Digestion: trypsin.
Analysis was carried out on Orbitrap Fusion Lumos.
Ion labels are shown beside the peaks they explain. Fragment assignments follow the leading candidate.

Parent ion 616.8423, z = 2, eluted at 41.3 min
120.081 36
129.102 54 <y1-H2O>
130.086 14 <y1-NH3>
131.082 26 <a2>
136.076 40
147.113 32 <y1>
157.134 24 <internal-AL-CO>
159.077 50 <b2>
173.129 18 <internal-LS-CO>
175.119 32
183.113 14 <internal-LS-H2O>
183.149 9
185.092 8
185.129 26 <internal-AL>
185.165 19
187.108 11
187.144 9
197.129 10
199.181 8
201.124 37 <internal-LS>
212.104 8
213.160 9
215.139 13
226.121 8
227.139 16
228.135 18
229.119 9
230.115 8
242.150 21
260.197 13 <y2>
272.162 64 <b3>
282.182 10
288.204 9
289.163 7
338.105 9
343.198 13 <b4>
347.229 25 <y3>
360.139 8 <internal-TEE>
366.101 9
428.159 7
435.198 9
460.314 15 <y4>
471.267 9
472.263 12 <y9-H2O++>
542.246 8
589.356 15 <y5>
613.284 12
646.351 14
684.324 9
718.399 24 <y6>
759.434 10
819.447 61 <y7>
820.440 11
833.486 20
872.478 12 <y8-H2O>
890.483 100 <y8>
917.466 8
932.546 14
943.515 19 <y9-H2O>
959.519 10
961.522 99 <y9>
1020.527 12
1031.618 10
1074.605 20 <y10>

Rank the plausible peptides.
SALAATEELSIK
How sure: firm, 99%

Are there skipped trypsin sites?
Zero missed sites.

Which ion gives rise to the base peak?
The peak at m/z 890.483 is assigned to y8, which represents the last 8 residues (ATEELSIK), charge 1+.